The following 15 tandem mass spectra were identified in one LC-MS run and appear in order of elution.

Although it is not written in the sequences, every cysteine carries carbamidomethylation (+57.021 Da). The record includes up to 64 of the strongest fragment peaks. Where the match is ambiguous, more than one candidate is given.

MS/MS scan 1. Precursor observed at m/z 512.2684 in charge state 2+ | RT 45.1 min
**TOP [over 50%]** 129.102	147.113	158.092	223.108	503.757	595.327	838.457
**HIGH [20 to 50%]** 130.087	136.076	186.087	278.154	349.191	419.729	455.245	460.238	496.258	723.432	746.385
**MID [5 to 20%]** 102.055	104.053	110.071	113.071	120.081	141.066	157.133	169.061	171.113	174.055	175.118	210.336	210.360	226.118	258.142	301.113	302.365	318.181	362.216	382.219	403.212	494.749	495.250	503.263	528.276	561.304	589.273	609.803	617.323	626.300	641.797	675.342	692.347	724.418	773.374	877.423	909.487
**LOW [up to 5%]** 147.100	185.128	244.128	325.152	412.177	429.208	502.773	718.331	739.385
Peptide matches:
1. NADKVFAMK (confidence 99%)
Protein's organism: Homo sapiens
Neutral mass: 1022.522 Da
Peak labels:
| m/z | ion |
|---|---|
| 129.102 | y1-18 |
| 147.113 | y1 |
| 158.092 | a2 |
| 838.457 | y7 |
| 595.327 | y5 |
| 503.757 | p-17^2 |
| 130.087 | y1-17 |
| 455.245 | y8^2 |
| 496.258 | y4 |
| 278.154 | y2 |
| 186.087 | b2 |
| 746.385 | b7 |
| 723.432 | y6 |
| 349.191 | y3 |
| 419.729 | y7^2 |
| 104.053 | imm. M |
| 120.081 | imm. F |
| 503.263 | p-18^2 |
| 909.487 | y8 |
| 528.276 | b5 |
| 362.216 | y6^2 |
| 169.061 | b2-17 |
| 318.181 | int(VFA) |
| 877.423 | b8 |
| 675.342 | b6 |
| 301.113 | b3 |
| 429.208 | b4 |
| 244.128 | int(DK) |
| 412.177 | b4-17 |

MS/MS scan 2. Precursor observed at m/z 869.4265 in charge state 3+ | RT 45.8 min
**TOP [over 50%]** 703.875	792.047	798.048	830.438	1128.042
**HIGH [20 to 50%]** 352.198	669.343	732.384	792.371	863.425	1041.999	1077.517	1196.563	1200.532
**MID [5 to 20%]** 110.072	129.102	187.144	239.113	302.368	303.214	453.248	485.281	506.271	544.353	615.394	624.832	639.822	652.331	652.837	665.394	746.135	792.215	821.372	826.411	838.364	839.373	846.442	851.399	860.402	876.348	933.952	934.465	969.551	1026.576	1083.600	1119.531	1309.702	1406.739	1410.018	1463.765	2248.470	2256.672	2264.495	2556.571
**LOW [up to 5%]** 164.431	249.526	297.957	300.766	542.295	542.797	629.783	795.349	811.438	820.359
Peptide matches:
1. TIHTASETNGMGPPEGGPQEAQLRK (confidence 99%)
Protein's organism: Homo sapiens
Neutral mass: 2605.258 Da
Peak labels:
| m/z | ion |
|---|---|
| 798.048 | y23^3 |
| 703.875 | y13^2 |
| 1128.042 | y22^2 |
| 863.425 | p-18^3 |
| 352.198 | b3 |
| 1041.999 | y20^2 |
| 732.384 | y14^2 |
| 1077.517 | y21^2 |
| 1200.532 | b12 |
| 1196.563 | y23^2 |
| 1309.702 | y12 |
| 110.072 | imm. H |
| 239.113 | int(HT) |
| 187.144 | a2 |
| 1406.739 | y13 |
| 453.248 | b4 |
| 485.281 | y8^2 |
| 1026.576 | y9 |
| 1083.600 | y10 |
| 615.394 | y5 |
| 969.551 | y8 |
| 506.271 | b5-18 |
| 1119.531 | y22-17^2 |
| 933.952 | y18^2 |
| 129.102 | y1-18 |
| 826.411 | y16^2 |
| 303.214 | y2 |
| 544.353 | y4 |
| 1463.765 | y14 |
| 542.797 | y10^2 isotope |
| 542.295 | y10^2 |

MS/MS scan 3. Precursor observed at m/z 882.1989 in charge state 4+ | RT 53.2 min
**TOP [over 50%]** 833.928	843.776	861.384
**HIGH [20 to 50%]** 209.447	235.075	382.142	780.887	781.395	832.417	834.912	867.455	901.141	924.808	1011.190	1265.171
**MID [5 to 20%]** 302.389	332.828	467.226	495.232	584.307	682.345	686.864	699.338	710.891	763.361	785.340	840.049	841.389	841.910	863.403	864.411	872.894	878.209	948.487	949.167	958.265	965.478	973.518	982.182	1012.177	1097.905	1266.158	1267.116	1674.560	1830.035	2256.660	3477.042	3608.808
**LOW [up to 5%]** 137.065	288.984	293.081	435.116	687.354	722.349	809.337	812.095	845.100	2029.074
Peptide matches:
1. SM[+15.9949]FLSTAATAPPSSSKPGPPPQSKPNSSFRPPQK (confidence 90%)
Protein's organism: Homo sapiens
Neutral mass: 3524.766 Da
Peak labels:
| m/z | ion |
|---|---|
| 843.776 | y24^3 |
| 1265.171 | y24^2 |
| 867.455 | y25^3 |
| 382.142 | b3 |
| 235.075 | b2 |
| 1011.190 | y30^3 |
| 901.141 | y26^3 |
| 924.808 | y27^3 |
| 1097.905 | y32^3 |
| 973.518 | y18^2 |
| 686.864 | y12^2 |
| 982.182 | y29^3 |
| 948.487 | y28^3 |
| 495.232 | b4 |

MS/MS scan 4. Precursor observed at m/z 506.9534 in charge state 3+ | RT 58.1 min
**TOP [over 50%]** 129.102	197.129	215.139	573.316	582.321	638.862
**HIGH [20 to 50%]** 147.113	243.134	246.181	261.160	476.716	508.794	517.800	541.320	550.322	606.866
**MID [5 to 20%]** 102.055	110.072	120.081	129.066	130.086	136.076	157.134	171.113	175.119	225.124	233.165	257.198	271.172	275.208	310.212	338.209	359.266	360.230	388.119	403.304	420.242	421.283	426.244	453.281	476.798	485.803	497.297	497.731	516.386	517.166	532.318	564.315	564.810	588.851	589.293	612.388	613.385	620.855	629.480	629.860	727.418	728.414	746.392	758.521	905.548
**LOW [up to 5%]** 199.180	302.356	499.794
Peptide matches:
1. ELLEEM[+15.9949]EILKKK (confidence 99%)
Protein's organism: Homo sapiens
Neutral mass: 1517.838 Da
Peak labels:
| m/z | ion |
|---|---|
| 582.321 | y9^2 |
| 638.862 | y10^2 |
| 573.316 | y9-18^2 |
| 215.139 | a2 |
| 129.102 | y1-18 |
| 517.800 | y8^2 |
| 147.113 | y1 |
| 508.794 | y8-18^2 |
| 243.134 | b2 |
| 606.866 | y10-64^2 |
| 550.322 | y9-64^2 |
| 426.244 | y10^3 |
| 275.208 | y2 |
| 130.086 | y1-17 |
| 453.281 | y7^2 |
| 485.803 | y8-64^2 |
| 516.386 | y4 |
| 225.124 | b2-18 |
| 338.209 | b3-18 |
| 102.055 | a1 |
| 629.860 | y10-18^2 |
| 758.521 | y6 |
| 403.304 | y3 |
| 257.198 | y2-18 |
| 905.548 | y7 |

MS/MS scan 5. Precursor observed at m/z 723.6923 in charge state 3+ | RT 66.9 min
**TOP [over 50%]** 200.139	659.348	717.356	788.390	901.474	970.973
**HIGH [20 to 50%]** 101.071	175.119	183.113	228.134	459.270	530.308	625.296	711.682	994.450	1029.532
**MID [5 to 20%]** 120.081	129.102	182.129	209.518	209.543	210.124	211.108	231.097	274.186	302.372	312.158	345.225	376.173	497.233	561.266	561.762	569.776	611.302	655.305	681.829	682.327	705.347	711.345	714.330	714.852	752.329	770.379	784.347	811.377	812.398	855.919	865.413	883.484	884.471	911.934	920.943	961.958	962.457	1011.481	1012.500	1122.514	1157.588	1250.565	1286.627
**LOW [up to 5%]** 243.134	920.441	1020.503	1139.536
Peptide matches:
1. QVTESSHLEQQLEEANAVR as its M+1 isotope (confidence 90%)
Protein's organism: Homo sapiens
Neutral mass: 2168.055 Da (M+1 peak)
Peak labels:
| m/z | ion |
|---|---|
| 788.390 | y7 |
| 970.973 | y17^2 |
| 659.348 | y6 |
| 717.356 | p-18^3 |
| 200.139 | a2 |
| 901.474 | y8 |
| 530.308 | y5 |
| 625.296 | b11-18^2 |
| 175.119 | y1 |
| 994.450 | b9-17 |
| 228.134 | b2 |
| 101.071 | a1 |
| 1029.532 | y9 |
| 459.270 | y4 |
| 1250.565 | b11-17 |
| 561.762 | b10-17^2 |
| 682.327 | b12-17^2 |
| 561.266 | b10-18^2 |
| 1122.514 | b10-17 |
| 312.158 | b3-17 |
| 770.379 | y7-18 |
| 497.233 | b9-18^2 |
| 210.124 | b2-18 |
| 1286.627 | y11 |
| 1012.500 | y9-17 |
| 865.413 | b8-17 |
| 962.457 | y17-17^2 |
| 376.173 | b7-18^2 |
| 855.919 | y15^2 |
| 1157.588 | y10 |
| 231.097 | int(TE) |
| 1011.481 | b9 |
| 811.377 | b14-17^2 |
| 681.829 | b12-18^2 |
| 752.329 | b7-17 |
| 812.398 | y14^2 |
| 345.225 | y3 |
| 911.934 | y16-17^2 |
| 920.943 | y16^2 isotope |
| 274.186 | y2 |
| 961.958 | y17-18^2 |
| 211.108 | b2-17 |
| 1139.536 | b10 |
| 243.134 | int(LE) |
| 1020.503 | y18^2 |
| 920.441 | y16^2 |

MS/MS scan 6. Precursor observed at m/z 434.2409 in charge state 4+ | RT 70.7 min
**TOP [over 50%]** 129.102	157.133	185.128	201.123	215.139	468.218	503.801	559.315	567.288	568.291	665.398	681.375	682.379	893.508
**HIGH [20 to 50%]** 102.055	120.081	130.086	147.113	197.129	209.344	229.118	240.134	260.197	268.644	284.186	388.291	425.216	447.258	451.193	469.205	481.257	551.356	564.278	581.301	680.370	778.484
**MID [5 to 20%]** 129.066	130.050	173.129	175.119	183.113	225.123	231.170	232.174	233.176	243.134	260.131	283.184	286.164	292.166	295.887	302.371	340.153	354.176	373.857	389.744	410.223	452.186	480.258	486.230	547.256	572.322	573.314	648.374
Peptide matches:
1. EKNNLEIDLNYKLK (confidence 99%)
Protein's organism: Homo sapiens
Neutral mass: 1732.934 Da
Peak labels:
| m/z | ion |
|---|---|
| 893.508 | y7 |
| 559.315 | y9-18^2 |
| 468.218 | b4-18 |
| 665.398 | y5 |
| 503.801 | y8^2 |
| 129.102 | y1-18 |
| 102.055 | a1 |
| 447.258 | y7^2 |
| 147.113 | y1 |
| 778.484 | y6 |
| 469.205 | b4-17 |
| 551.356 | y4 |
| 581.301 | b5-18 |
| 130.086 | y1-17 |
| 240.134 | b2-18 |
| 260.197 | y2 |
| 388.291 | y3 |
| 486.230 | b4 |
| 389.744 | y6^2 |
| 648.374 | y5-17 |
| 354.176 | b3-18 |

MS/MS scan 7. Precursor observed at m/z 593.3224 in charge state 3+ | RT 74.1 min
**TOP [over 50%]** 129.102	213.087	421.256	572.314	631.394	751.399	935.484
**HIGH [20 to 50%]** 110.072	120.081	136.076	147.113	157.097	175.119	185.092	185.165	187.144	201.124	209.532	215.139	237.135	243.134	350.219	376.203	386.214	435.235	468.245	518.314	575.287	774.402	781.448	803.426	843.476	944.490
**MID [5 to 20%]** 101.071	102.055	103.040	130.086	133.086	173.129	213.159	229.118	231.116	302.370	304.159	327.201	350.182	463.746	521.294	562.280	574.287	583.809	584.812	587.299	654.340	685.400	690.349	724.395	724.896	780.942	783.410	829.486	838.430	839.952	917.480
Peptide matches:
1. VHLAPIPDPSPGYSSLK (confidence 99%)
Protein's organism: Homo sapiens
Neutral mass: 1776.945 Da
Peak labels:
| m/z | ion |
|---|---|
| 751.399 | y7 |
| 935.484 | y9 |
| 213.087 | int(PD) |
| 129.102 | y1-18 |
| 631.394 | b6 |
| 421.256 | b4 |
| 376.203 | y7^2 |
| 185.092 | int(PS) |
| 136.076 | imm. Y |
| 468.245 | y9^2 |
| 147.113 | y1 |
| 843.476 | b8 |
| 350.219 | b3 |
| 110.072 | imm. H |
| 518.314 | b5 |
| 201.124 | int(SL) |
| 237.135 | b2 |
| 157.097 | int(PS-28) |
| 838.430 | y8 |
| 130.086 | y1-17 |
| 173.129 | int(SL-28) |
| 574.287 | y11^2 |
| 654.340 | y6 |
| 917.480 | y9-18 |

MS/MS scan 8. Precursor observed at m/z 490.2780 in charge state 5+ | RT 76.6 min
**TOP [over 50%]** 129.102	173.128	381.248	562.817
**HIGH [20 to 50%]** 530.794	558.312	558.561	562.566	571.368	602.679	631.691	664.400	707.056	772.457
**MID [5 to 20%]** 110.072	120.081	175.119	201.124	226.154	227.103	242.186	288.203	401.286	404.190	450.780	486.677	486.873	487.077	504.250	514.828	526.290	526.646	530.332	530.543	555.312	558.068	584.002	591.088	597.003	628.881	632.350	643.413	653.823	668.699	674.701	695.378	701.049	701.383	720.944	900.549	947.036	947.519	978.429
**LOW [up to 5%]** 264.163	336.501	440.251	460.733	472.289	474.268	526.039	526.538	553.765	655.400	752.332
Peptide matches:
1. SLKPESGGNHIADLKKEIEILR (confidence 99%)
Protein's organism: Homo sapiens
Neutral mass: 2446.354 Da
Peak labels:
| m/z | ion |
|---|---|
| 173.128 | a2 |
| 381.248 | y9^3 |
| 664.400 | y11^2 |
| 707.056 | y19^3 |
| 571.368 | y9^2 |
| 631.691 | y17^3 |
| 602.679 | y16^3 |
| 772.457 | y6 |
| 401.286 | y3 |
| 530.332 | y4 |
| 201.124 | b2 |
| 450.780 | y7^2 |
| 900.549 | y7 |
| 720.944 | y12^2 |
| 653.823 | b13^2 |
| 110.072 | imm. H |
| 288.203 | y2 |
| 643.413 | y5 |
| 242.186 | int(LK) |
| 514.828 | y8^2 |
| 486.873 | p-17^5 |
| 175.119 | y1 |
| 227.103 | int(PE) |
| 504.250 | b10^2 |
| 487.077 | p-17^5 isotope |
| 947.036 | y17^2 |
| 486.677 | p-18^5 |
| 628.881 | y10^2 |
| 526.646 | y13^3 |
| 555.312 | b5 |
| 226.154 | int(KP) |
| 674.701 | y18^3 |
| 336.501 | b10^3 |
| 655.400 | y11-18^2 |

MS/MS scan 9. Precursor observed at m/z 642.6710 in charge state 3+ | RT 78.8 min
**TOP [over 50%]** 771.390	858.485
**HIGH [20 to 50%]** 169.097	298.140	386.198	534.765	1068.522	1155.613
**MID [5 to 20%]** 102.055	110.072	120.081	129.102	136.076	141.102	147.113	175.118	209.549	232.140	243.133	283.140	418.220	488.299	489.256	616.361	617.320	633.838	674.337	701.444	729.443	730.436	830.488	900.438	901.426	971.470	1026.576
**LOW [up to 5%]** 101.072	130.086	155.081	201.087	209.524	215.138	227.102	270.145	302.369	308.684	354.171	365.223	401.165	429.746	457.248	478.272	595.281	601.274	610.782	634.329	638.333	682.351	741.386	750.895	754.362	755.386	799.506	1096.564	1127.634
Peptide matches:
1. FRAIQLEPAEPGQAWGR (confidence 99%)
Protein's organism: Homo sapiens
Neutral mass: 1924.991 Da
Peak labels:
| m/z | ion |
|---|---|
| 771.390 | y7 |
| 858.485 | b7 |
| 386.198 | y7^2 |
| 298.140 | int(EPA) |
| 1068.522 | y10 |
| 1155.613 | b10 |
| 169.097 | int(PA) |
| 534.765 | y10^2 |
| 729.443 | b6 |
| 616.361 | b5 |
| 102.055 | imm. E |
| 830.488 | a7 |
| 1026.576 | b9 |
| 900.438 | y8 |
| 674.337 | y6 |
| 617.320 | y5 |
| 489.256 | y4 |
| 418.220 | y3 |
| 141.102 | int(PA-28) |
| 120.081 | imm. F |
| 232.140 | y2 |
| 175.118 | y1 |
| 971.470 | y9 |
| 701.444 | a6 |
| 283.140 | int(PGQ) |
| 243.133 | int(LE) |
| 488.299 | b4 |
| 227.102 | int(EP) |
| 201.087 | int(AE) |
| 101.072 | imm. Q |
| 365.223 | b6^2 |
| 478.272 | b8^2 |
| 308.684 | b5^2 |
| 429.746 | b7^2 |
| 215.138 | int(LE-28) |
| 754.362 | y7-17 |
| 155.081 | int(PG) |

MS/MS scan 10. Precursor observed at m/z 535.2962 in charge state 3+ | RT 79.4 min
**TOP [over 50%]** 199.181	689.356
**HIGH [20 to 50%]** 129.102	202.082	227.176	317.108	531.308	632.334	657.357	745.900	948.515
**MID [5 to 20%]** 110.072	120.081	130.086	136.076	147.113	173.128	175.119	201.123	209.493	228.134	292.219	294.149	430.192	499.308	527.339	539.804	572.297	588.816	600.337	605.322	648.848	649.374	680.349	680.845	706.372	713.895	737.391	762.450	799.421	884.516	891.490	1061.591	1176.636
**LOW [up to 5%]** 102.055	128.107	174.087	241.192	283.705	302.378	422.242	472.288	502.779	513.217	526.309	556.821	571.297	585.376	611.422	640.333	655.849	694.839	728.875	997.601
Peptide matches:
1. LLNSDLGELINKM[+15.9949]K (confidence 99%)
Protein's organism: Homo sapiens
Neutral mass: 1602.867 Da
Peak labels:
| m/z | ion |
|---|---|
| 689.356 | y12^2 |
| 199.181 | a2 |
| 632.334 | y11^2 |
| 657.357 | y12-64^2 |
| 129.102 | y1-18 |
| 745.900 | y13^2 |
| 227.176 | b2 |
| 948.515 | y8 |
| 317.108 | int(NSD) |
| 202.082 | int(NS) |
| 531.308 | y9^2 |
| 680.845 | y12-17^2 |
| 147.113 | y1 |
| 649.374 | y5 |
| 884.516 | y8-64 |
| 130.086 | y1-17 |
| 600.337 | y11-64^2 |
| 713.895 | y13-64^2 |
| 228.134 | int(LN) |
| 430.192 | int(LNSD) |
| 680.349 | y12-18^2 |
| 762.450 | y6 |
| 891.490 | y7 |
| 737.391 | y13-17^2 |
| 294.149 | y2 |
| 1061.591 | y9 |
| 1176.636 | y10 |
| 588.816 | y10^2 |
| 499.308 | y9-64^2 |
| 174.087 | int(NS-28) |
| 422.242 | y3 |
| 556.821 | y10-64^2 |
| 997.601 | y9-64 |
| 585.376 | y5-64 |
| 472.288 | y4-64 |
| 102.055 | imm. E |

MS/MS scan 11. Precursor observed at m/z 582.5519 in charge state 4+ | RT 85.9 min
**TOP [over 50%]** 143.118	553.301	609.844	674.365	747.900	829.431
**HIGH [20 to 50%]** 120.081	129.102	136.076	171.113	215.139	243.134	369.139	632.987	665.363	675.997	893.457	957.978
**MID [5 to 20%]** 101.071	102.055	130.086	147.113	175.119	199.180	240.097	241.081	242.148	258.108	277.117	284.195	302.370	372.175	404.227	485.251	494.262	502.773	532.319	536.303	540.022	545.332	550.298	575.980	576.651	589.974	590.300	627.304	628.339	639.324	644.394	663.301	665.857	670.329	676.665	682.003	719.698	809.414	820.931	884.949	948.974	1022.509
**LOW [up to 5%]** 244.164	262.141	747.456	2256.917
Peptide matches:
1. GLLEEQYFELTQESKKAASR (confidence 99%)
Protein's organism: Homo sapiens
Neutral mass: 2326.178 Da
Peak labels:
| m/z | ion |
|---|---|
| 143.118 | a2 |
| 674.365 | y12^2 |
| 747.900 | y13^2 |
| 829.431 | y14^2 |
| 609.844 | y11^2 |
| 553.301 | y10^2 |
| 120.081 | imm. F |
| 957.978 | y16^2 |
| 136.076 | imm. Y |
| 171.113 | b2 |
| 243.134 | int(LE) |
| 215.139 | int(LT) |
| 893.457 | y15^2 |
| 665.363 | y12-18^2 |
| 719.698 | y18^3 |
| 1022.509 | y17^2 |
| 884.949 | y15-17^2 |
| 284.195 | b3 |
| 258.108 | int(EQ) |
| 102.055 | imm. E |
| 372.175 | int(LEE) |
| 175.119 | y1 |
| 101.071 | imm. Q |
| 502.773 | y9^2 |
| 277.117 | int(FE) |
| 682.003 | y17^3 |
| 665.857 | y12-17^2 |
| 540.022 | y18^4 |
| 532.319 | y5 |
| 404.227 | y4 |
| 494.262 | y9-17^2 |
| 240.097 | int(EQ-18) |
| 948.974 | y16-18^2 |
| 747.456 | y7 |

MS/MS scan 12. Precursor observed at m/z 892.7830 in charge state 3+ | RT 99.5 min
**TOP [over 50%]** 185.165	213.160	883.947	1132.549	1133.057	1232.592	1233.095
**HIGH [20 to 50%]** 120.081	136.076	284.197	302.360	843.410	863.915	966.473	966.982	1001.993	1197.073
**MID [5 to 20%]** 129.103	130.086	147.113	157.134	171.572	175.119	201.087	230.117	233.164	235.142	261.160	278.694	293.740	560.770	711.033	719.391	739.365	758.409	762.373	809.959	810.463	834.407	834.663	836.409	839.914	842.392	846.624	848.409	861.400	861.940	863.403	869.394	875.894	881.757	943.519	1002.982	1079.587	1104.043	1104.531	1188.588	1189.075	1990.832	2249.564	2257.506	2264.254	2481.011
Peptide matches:
1. VLAEGGFAFVYEAQDVGSGREYALK (confidence 90%)
Protein's organism: Homo sapiens
Neutral mass: 2675.327 Da
Peak labels:
| m/z | ion |
|---|---|
| 1233.095 | y23^2 isotope |
| 1133.057 | y21^2 isotope |
| 185.165 | a2 |
| 213.160 | b2 |
| 883.947 | y16-18^2 |
| 1232.592 | y23^2 |
| 1132.549 | y21^2 |
| 1001.993 | y18^2 |
| 966.982 | y17^2 isotope |
| 1197.073 | y22^2 |
| 966.473 | y17^2 |
| 284.197 | b3 |
| 843.410 | y15^2 |
| 120.081 | imm. F |
| 136.076 | imm. Y |
| 147.113 | y1 |
| 129.103 | y1-18 |
| 201.087 | int(AE) |
| 1104.043 | y20^2 |
| 1079.587 | y10 |
| 834.407 | y15-18^2 |
| 130.086 | y1-17 |

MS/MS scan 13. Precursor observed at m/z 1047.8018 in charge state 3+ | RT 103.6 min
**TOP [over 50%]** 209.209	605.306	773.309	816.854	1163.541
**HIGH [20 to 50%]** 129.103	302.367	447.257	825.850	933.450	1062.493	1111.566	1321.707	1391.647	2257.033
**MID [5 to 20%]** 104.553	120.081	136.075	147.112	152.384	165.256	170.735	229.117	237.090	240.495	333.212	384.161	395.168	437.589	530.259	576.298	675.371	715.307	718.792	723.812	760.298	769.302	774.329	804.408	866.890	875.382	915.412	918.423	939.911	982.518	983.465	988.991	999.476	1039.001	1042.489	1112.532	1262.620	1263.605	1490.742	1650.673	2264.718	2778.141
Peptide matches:
1. HGAEPLPSEDENCTLVEVTEEEVENSVK as its M+1 isotope (confidence 90%)
Protein's organism: Homo sapiens
Neutral mass: 3140.384 Da (M+1 peak)
Peak labels:
| m/z | ion |
|---|---|
| 605.306 | b6 |
| 1163.541 | y10 |
| 816.854 | b15-18^2 |
| 1391.647 | y12 |
| 825.850 | b15^2 |
| 933.450 | y8 |
| 447.257 | y4 |
| 1062.493 | y9 |
| 129.103 | y1-18 |
| 1262.620 | y11 |
| 718.792 | b13^2 |
| 1490.742 | y13 |
| 939.911 | b17^2 |
| 395.168 | b4 |
| 804.408 | y7 |
| 333.212 | y3 |
| 769.302 | b14^2 |
| 576.298 | y5 |
| 760.298 | b14-18^2 |
| 918.423 | b9 |
| 875.382 | b16^2 |
| 675.371 | y6 |
| 866.890 | b16-17^2 |
| 229.117 | int(VE) |
| 147.112 | y1 |

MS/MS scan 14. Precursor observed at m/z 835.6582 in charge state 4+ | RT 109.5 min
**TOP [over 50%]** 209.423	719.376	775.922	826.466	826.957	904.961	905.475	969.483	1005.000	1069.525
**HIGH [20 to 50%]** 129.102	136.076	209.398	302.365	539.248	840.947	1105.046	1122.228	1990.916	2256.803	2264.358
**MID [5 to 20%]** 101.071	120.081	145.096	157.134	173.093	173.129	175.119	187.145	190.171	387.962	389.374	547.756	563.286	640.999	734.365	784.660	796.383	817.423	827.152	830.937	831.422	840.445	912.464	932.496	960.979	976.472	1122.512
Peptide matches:
1. QAKTELEETTAEAEEEIQALTAHRDEIQR (confidence 90%)
Protein's organism: Homo sapiens
Neutral mass: 3338.604 Da
Peak labels:
| m/z | ion |
|---|---|
| 969.483 | y16^2 |
| 1005.000 | y17^2 |
| 719.376 | y12^2 |
| 1069.525 | y18^2 |
| 904.961 | y15^2 |
| 775.922 | y13^2 |
| 1105.046 | y19^2 |
| 840.947 | y14^2 isotope |
| 840.445 | y14^2 |
| 563.286 | y9^2 |
| 960.979 | y16-17^2 |
| 175.119 | y1 |
| 101.071 | a1 |

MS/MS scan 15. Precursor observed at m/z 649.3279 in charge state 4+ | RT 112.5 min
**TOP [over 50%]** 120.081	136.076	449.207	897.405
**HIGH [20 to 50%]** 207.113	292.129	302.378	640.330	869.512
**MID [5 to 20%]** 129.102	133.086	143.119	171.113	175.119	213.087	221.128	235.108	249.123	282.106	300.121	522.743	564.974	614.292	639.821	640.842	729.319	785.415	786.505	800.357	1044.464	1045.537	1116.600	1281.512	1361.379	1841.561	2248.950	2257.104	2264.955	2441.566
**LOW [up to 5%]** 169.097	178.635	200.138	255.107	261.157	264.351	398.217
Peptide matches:
1. YAGLTFPKLFPDSLFPADSEHNK (confidence 90%)
Protein's organism: Homo sapiens
Neutral mass: 2593.282 Da
Peak labels:
| m/z | ion |
|---|---|
| 120.081 | imm. F |
| 897.405 | y8 |
| 449.207 | y8^2 |
| 136.076 | imm. Y |
| 207.113 | a2 |
| 292.129 | b3 |
| 235.108 | b2 |
| 800.357 | y7 |
| 129.102 | y1-18 |
| 614.292 | y5 |
| 729.319 | y6 |
| 522.743 | y9^2 |
| 143.119 | int(GL-28) |
| 249.123 | int(TF) |
| 221.128 | int(TF-28) |
| 213.087 | int(PD) |
| 171.113 | int(GL) |
| 300.121 | int(PDS) |
| 398.217 | y3 |
| 261.157 | y2 |
| 169.097 | int(PA) |

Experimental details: Source species: Homo sapiens. Sample conditions: material: cultured breast cancer cells. The peptides result from digestion with trypsin. Fragmented using HCD.